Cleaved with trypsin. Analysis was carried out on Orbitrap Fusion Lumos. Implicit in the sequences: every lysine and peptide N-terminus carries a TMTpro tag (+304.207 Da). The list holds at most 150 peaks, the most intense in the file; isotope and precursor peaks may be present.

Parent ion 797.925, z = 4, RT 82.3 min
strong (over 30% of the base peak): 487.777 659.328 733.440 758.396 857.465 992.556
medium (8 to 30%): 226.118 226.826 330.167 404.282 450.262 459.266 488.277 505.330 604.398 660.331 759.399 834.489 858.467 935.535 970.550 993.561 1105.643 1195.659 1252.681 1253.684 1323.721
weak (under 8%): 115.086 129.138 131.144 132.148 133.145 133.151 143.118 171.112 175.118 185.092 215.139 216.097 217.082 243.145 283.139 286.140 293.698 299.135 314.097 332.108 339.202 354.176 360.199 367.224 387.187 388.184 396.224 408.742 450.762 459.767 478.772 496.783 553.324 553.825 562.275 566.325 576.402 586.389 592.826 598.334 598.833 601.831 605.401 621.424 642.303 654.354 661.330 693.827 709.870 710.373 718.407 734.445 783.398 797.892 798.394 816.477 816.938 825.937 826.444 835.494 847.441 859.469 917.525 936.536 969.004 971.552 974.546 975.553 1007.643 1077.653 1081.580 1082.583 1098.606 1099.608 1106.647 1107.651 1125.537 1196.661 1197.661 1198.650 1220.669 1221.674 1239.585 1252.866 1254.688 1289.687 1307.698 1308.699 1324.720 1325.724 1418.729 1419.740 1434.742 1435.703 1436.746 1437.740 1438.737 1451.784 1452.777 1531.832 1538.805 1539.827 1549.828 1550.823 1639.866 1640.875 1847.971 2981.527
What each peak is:
| m/z | ion |
|---|---|
| 175.12 | y1 |
| 360.20 | y3 |
| 562.28 | y5 |
| 659.33 | y6 |
| 330.17 | y6++ |
| 758.40 | y7 |
| 857.47 | y8 |
| 970.55 | y9 |
| 1098.61 | y10 |
| 1195.66 | y11 |
| 598.33 | y11++ |
| 1252.68 | y12 |
| 1323.72 | y13 |
| 1451.78 | y14 |
| 1538.81 | y15 |
| 1639.87 | y16 |
| 404.28 | b1 |
| 505.33 | b2 |
| 604.40 | b3 |
| 733.44 | b4 |
| 834.49 | b5 |
| 935.54 | b6 |
| 992.56 | b7 |
| 1105.64 | b8 |
| 1220.67 | b9 |
| 1307.70 | b10 |
| 1436.75 | b11 |
| 1549.83 | b12 |
| 642.30 | y6-NH3 |
| 1081.58 | y10-NH3 |
| 1434.74 | y14-NH3 |
| 586.39 | b3-H2O |
| 816.48 | b5-H2O |
| 917.53 | b6-H2O |
| 974.55 | b7-H2O |
| 1289.69 | b10-H2O |
| 1418.73 | b11-H2O |
| 576.40 | a3 |
| 1077.65 | a8 |
| 143.12 | int GI-CO |
| 171.11 | int GI |
| 215.14 | int IT |
| 216.10 | int SQ |
| 217.08 | int SE |
| 226.12 | int PQ |
| 283.14 | int GPQ |
| 286.14 | int GID |
| 314.10 | int DSE-H2O |
| 332.11 | int DSE |
| 339.20 | int PQL |
| 354.18 | int QAGP |
| 387.19 | int TGID |
| 388.18 | int TSQA |
| 396.22 | int GPQL |
| 129.14 | tag reporter |
| 131.14 | tag reporter |
| 132.15 | tag reporter |
| 133.15 | tag reporter |
| 133.15 | tag reporter |
| 598.83 | y11++ 13C |
| 605.40 | b3 13C |
| 660.33 | y6 13C |
| 661.33 | y6 13C2 |
| 734.45 | b4 13C |
| 759.40 | y7 13C |
| 835.49 | b5 13C |
| 858.47 | y8 13C |
| 859.47 | y8 13C2 |
| 936.54 | b6 13C |
| 971.55 | y9 13C |
| 975.55 | b7-H2O 13C |
| 993.56 | b7 13C |
| 1082.58 | y10-NH3 13C |
| 1099.61 | y10 13C |
| 1106.65 | b8 13C |
| 1107.65 | b8 13C2 |
| 1196.66 | y11 13C |
| 1197.66 | y11 13C2 |
| 1221.67 | b9 13C |
| 1253.68 | y12 13C |
| 1254.69 | y12 13C2 |
| 1308.70 | b10 13C |
| 1324.72 | y13 13C |
| 1325.72 | y13 13C2 |
| 1419.74 | b11-H2O 13C |
| 1437.74 | b11 13C |
| 1438.74 | b11 13C2 |
| 1452.78 | y14 13C |
| 1550.82 | b12 13C |
| 1640.88 | y16 13C |
First choice: VTVETTGIDSEITSQAGPQLVVPAMNAR 99%
Modifications: only the fixed ones | Molecular formula: C130[13C]7H231N35[15N]2O47S | Calculated monoisotopic mass: 3187.6719 Da | Share of listed intensity explained: 76% | Backbone bonds with an ion: 25 of 27